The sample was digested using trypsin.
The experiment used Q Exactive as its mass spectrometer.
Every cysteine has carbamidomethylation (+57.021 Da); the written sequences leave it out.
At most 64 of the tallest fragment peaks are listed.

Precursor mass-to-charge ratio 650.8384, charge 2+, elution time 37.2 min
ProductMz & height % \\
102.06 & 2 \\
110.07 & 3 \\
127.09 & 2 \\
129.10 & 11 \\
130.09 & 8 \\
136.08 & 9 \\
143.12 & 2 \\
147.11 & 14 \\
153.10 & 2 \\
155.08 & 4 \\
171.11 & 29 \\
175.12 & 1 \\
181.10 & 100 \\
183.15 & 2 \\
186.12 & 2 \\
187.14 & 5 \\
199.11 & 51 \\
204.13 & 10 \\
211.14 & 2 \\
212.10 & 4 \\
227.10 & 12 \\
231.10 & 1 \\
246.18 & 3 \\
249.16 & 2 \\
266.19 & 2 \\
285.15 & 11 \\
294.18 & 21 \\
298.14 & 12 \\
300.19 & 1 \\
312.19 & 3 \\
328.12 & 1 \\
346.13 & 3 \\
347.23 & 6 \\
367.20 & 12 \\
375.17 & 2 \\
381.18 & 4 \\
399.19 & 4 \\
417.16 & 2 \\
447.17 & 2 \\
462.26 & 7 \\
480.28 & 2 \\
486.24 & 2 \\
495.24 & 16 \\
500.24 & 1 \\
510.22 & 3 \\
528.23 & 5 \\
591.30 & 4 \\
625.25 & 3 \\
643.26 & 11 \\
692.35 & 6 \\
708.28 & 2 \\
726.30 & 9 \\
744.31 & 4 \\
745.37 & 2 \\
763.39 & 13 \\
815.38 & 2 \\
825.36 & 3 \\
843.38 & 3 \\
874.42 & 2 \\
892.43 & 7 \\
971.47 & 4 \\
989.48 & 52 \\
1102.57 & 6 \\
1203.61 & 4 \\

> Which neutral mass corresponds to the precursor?
From (m/z − 1.00728) × 2 we get 1299.662 Da.

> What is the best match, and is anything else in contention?
PTLPEATEDTVK
Certainty: 0.99
Next best: n/a

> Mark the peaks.
y1 = 147.11, y2 = 246.18, y3 = 347.23, y4 = 462.26, y5 = 591.30, y6 = 692.35, y7 = 763.39, y8 = 892.43, y9 = 989.48, y9++ = 495.24, y10 = 1102.57, y11 = 1203.61, b2 = 199.11, b3 = 312.19, y1-H2O = 129.10, y1-NH3 = 130.09, y7-H2O = 745.37, y8-H2O = 874.42, y9-H2O = 971.47, y9-H2O++ = 486.24, b2-H2O = 181.10, b3-H2O = 294.18, a2 = 171.11, int LP-CO = 183.15, int LP = 211.14, int PE = 227.10, int TE = 231.10, int PEA = 298.14, int TED-H2O = 328.12, int TED = 346.13, int PEAT = 399.19, int ATED = 417.16, int TEDT = 447.17, int PEATE = 528.23, int PEATED = 643.26, E immonium = 102.06

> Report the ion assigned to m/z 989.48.
The ion at m/z 989.48 is y9, corresponding to the last 9 residues (PEATEDTVK), charge 1+.

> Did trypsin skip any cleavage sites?
No.

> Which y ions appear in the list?
y1, y2, y3, y4, y5, y6, y7, y8, y9, y10 and y11.

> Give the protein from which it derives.
Gelsolin (GSN, Q28372), residues 227 to 238.